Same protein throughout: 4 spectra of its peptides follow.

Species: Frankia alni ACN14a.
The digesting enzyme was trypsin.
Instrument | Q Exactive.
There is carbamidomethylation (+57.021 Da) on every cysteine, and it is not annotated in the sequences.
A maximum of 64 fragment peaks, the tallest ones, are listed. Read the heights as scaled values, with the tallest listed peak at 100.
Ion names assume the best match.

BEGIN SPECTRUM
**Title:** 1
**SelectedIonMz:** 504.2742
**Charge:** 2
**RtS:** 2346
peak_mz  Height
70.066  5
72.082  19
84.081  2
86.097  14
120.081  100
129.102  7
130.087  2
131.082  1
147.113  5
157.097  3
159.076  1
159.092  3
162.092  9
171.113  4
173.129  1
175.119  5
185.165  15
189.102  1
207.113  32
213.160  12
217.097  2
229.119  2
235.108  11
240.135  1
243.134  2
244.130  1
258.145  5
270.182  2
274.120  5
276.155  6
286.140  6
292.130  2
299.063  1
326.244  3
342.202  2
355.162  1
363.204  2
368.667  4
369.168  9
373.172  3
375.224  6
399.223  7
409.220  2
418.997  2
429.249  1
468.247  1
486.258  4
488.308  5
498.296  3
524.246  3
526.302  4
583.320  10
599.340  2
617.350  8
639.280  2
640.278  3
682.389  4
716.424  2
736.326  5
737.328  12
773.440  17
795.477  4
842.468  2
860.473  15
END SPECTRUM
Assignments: y1 +K 147.113 | y2 +E 276.155 | y3 +V 375.224 | y4 +L 488.308 | y5 +E 617.350 | y6 +V 716.424 | y7 +G 773.440 | y8 +S 860.473 | b2 +FS 235.108 | b3 +G 292.130 | y1-H2O 129.102 | y1-NH3 130.087 | y2-H2O 258.145 | y5-H2O 599.340 | y8-H2O 842.468 | b2-H2O 217.097 | b3-H2O 274.120 | a2 207.113 | int GV 157.097 | int VE 229.119 | int EL 243.134 | int SGV 244.130 | int GVE 286.140 | int VEL 342.202 | int SGVE 373.172 | int GVEL 399.223 | V immonium 72.082 | K-NH3 immonium 84.081 | L/I immonium 86.097 | F immonium 120.081
Peptide call: FSGVELVEK (0.99)
Another precursor seems to contribute: LVLVGPPGAGK (2+), giving b2 213.160 | b3 326.244 | y5 429.249 | y6 526.302 | y7 583.320 | y8 682.389 | y9 795.477

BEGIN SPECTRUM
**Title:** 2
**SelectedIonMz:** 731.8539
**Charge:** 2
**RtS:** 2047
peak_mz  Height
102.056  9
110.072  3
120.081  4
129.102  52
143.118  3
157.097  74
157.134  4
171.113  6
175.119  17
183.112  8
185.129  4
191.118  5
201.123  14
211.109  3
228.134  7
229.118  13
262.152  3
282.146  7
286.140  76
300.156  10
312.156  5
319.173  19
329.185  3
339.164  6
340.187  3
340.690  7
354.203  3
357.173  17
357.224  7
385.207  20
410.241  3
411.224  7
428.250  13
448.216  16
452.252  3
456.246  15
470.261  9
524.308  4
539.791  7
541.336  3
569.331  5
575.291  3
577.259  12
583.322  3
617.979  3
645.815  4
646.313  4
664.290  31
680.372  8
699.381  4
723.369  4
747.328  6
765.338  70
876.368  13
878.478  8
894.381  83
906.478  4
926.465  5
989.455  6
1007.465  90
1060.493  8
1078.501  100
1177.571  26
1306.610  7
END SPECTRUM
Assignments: y1 +R 175.119 | y2 +S 262.152 | y3 +G 319.173 | y4 +E 448.216 | y5 +E 577.259 | y6 +S 664.290 | y7 +T 765.338 | y8 +E 894.381 | y9 +L 1007.465 | y10 +A 1078.501 | y11 +V 1177.571 | y12 +E 1306.610 | b2 +GV 157.097 | b3 +E 286.140 | b4 +V 385.207 | b5 +A 456.246 | b6 +L 569.331 | y7-H2O 747.328 | y8-H2O 876.368 | y9-H2O 989.455 | y10-H2O 1060.493 | a2 129.102 | a5 428.250 | a6 541.336 | int VA-CO 143.118 | int AL-CO 157.134 | int VA 171.113 | int AL 185.129 | int VE-CO 201.123 | int VE-H2O 211.109 | int VE 229.118 | int EVA-H2O 282.146 | int EVA 300.156 | E immonium 102.056
Peptide call: GVEVALETSEEGSR (0.99)

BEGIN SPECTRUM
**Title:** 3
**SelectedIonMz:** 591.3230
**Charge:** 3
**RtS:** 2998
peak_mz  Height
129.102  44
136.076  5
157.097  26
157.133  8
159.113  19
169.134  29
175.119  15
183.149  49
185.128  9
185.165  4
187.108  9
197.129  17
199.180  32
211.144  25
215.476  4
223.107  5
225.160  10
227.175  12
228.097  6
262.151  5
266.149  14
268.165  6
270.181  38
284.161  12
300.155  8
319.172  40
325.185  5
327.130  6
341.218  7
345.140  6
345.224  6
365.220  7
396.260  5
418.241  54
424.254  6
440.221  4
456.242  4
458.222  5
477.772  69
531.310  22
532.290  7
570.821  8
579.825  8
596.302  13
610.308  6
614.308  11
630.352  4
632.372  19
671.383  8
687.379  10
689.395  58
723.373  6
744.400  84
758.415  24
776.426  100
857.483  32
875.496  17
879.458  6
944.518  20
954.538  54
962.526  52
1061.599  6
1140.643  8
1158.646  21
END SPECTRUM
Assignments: y1 +R 175.119 | y2 +S 262.151 | y3 +G 319.172 | y4 +V 418.241 | y6 +TL 632.372 | y7 +G 689.395 | y8 +S 776.426 | y9 +V 875.496 | y10 +S 962.526 | y11 +V 1061.599 | y12 +P 1158.646 | y12++ 579.825 | y13++ +T 630.352 | b2 +GV 157.097 | b3 +L 270.181 | b4 +A 341.218 | b5 +D 456.242 | b7 +GT 614.308 | y7-H2O 671.383 | y8-H2O 758.415 | y9-H2O 857.483 | y10-H2O 944.518 | y12-H2O 1140.643 | y12-H2O++ 570.821 | b7-H2O 596.302 | b10-H2O 879.458 | a2 129.102 | int LA-CO 157.133 | int VS-CO 159.113 | int PV-CO 169.134 | int LA 185.128 | int VS 187.108 | int PV 197.129 | int PVS-H2O 266.149 | int PVS 284.161 | int LAD 300.155 | int ADGT 345.140
Peptide call: GVLADGTPVSVSGTLVGSR (0.99)
Another precursor seems to contribute: IIPLGGVGEIGR (2+), giving b2 227.175 | y3 345.224 | y7 687.379 | y8 744.400 | y10 954.538

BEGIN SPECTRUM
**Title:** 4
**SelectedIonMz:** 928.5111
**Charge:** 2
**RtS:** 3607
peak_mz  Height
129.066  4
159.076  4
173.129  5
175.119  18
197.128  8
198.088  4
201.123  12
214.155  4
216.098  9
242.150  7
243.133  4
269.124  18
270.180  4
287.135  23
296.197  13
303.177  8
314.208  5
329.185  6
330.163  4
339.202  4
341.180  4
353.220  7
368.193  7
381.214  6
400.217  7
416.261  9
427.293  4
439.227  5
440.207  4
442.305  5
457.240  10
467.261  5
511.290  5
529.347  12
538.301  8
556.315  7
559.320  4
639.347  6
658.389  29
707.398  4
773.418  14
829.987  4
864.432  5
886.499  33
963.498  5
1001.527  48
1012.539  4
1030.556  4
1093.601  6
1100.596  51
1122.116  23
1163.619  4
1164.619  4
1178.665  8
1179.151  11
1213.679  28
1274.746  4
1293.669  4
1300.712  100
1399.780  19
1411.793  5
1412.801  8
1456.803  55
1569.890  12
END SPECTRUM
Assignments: y1 +R 175.119 | y2 +Q 303.177 | y3 +L 416.261 | y4 +L 529.347 | y5 +E 658.389 | y6 +D 773.418 | y7 +L 886.499 | y8 +D 1001.527 | y9 +V 1100.596 | y10 +L 1213.679 | y11 +S 1300.712 | y12 +V 1399.780 | y13 +G 1456.803 | y14 +L 1569.890 | b2 +AS 159.076 | b3 +Q 287.135 | b4 +L 400.217 | b5 +G 457.240 | b6 +V 556.315 | b3-H2O 269.124 | b5-H2O 439.227 | b6-H2O 538.301 | int SL-CO 173.129 | int SQ-H2O 198.088 | int SL 201.123 | int QL-CO 214.155 | int SQ 216.098 | int QL 242.150 | int EL 243.133 | int LGV 270.180 | int SQL 329.185
Peptide call: ASQLGVSLVDLDELLQR (0.99)

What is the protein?
D-3-phosphoglycerate dehydrogenase (serA, Q0RDI9).

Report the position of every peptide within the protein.
FSGVELVEK (132-140), ASQLGVSLVDLDELLQR (177-193), GVEVALETSEEGSR (393-406), GVLADGTPVSVSGTLVGSR (416-434).

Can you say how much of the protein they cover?
covered=59; length=530 residues; coverage=11%